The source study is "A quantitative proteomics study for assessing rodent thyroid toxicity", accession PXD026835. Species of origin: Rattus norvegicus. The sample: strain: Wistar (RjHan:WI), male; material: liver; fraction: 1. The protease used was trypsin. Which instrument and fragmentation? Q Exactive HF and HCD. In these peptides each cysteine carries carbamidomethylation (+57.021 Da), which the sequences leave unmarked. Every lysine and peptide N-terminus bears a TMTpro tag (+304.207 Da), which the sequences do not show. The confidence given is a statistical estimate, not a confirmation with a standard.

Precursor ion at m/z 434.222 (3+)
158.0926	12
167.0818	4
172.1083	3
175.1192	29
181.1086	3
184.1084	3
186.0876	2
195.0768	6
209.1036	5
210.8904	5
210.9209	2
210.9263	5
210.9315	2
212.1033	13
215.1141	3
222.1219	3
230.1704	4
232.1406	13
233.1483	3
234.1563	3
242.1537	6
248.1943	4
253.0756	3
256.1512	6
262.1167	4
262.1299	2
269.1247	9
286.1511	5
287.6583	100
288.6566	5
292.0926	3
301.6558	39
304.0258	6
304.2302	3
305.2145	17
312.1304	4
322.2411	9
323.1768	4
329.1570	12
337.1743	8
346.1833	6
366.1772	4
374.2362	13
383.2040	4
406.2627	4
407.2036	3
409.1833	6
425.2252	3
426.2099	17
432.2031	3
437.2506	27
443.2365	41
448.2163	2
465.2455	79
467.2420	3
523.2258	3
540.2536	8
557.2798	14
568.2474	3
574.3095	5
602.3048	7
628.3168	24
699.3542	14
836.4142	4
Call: CHAANPNGR
Certainty: 0.99
PTMs: only the fixed ones
Chemical formula: C46[13C]7H86N18[15N]2O16S
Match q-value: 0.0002
Measured neutral mass: 1299.644 Da
Residues the ladder does not order: none
Matched peaks: 465.25 is b1, 443.24 is y4, 301.66 is b2++, 175.12 is y1, 437.25 is a1, 628.32 is y6, 305.21 is whole tag, 426.21 is y4-NH3, 557.28 is y5, 699.35 is y7, 232.14 is y2, 212.10 is int(NP), 329.16 is y3-NH3, 158.09 is y1-NH3, 269.12 is int(PNG), 337.17 is b3++, 540.25 is y5-NH3, 602.30 is b2, 346.18 is y3, 574.31 is a2, 209.10 is int(HA), 836.41 is y8, 184.11 is int(NP-CO), 181.11 is int(HA-CO), 222.12 is y4++, 425.23 is y4-H2O, 215.11 is y2-NH3, 186.09 is int(AN)